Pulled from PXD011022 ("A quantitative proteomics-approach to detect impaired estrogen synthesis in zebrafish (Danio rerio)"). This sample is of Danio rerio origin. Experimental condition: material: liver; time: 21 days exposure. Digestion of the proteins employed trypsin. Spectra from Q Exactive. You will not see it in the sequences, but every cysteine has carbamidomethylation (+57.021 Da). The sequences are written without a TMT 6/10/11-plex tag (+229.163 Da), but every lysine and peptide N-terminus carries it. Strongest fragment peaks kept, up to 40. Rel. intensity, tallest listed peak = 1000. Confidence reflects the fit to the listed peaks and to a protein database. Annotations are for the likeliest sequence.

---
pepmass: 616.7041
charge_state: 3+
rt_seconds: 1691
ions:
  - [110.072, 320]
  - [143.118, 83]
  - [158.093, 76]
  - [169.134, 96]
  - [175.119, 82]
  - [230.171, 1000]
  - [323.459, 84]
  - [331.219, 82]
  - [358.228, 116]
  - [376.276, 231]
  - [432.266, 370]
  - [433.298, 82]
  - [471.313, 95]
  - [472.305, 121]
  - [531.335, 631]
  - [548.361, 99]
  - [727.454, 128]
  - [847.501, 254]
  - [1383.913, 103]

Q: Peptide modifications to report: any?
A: No reportable modification.

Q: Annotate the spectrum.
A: y1 +K (376.28); y3 +AT (548.36); b1 +Q (358.23); b2 +L (471.31); b4++ +KD (472.31); y3-NH3 (531.34); tag ion (230.17)

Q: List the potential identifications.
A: QLKDELDATK
ID confidence: near certain, 99%

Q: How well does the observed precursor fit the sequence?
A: Calculated m/z 616.7064 implies an error of -3.7 ppm.